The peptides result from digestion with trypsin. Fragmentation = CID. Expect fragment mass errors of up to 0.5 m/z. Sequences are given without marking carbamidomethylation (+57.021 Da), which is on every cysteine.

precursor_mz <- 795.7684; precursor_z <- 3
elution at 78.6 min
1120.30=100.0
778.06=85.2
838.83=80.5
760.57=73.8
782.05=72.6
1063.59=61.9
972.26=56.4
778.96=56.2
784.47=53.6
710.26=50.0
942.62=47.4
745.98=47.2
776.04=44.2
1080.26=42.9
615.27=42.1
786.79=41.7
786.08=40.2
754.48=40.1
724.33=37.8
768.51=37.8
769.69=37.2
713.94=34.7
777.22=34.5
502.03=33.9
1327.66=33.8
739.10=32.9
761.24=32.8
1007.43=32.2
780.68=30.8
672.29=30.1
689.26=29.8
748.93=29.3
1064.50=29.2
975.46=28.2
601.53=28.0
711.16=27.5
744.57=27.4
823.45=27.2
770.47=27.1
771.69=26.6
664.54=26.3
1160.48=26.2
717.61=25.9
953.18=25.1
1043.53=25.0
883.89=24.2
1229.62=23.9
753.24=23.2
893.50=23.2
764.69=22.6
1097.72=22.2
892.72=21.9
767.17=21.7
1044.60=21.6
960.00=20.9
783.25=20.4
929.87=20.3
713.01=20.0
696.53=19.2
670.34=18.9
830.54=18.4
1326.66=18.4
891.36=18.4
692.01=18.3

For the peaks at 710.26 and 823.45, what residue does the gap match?
The observed gap, 113.19, agrees with the residue mass of leucine or isoleucine (L/I), 113.08.

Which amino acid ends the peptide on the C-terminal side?
It is lysine (K).

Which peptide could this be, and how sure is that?
  IIDTPGLIEGGYINEQAVEIIK: firm, 99%

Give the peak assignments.
b21²⁺ (1120.30), y15²⁺ (838.83), y14²⁺ (782.05), b20²⁺ (1063.59), y18²⁺ (972.26), b15-H2O²⁺ (784.47), b7 (710.26), b18²⁺ (942.62), y20²⁺ (1080.26), b12²⁺ (615.27), b19²⁺ (1007.43), y6 (672.29), y12²⁺ (689.26), y5 (601.53), b7 13C (711.16), b8 (823.45), y13²⁺ (717.61), y9 (1043.53), b12 (1229.62)

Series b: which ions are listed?
b7, b8, b12, b18, b19, b20 and b21.

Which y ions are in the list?
y5, y6, y9, y12, y13, y14, y15, y18 and y20.

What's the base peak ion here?
What appears at m/z 1120.30 is b21²⁺, namely the first 21 residues (IIDTPGLIEGGYINEQAVEII), charge 2+.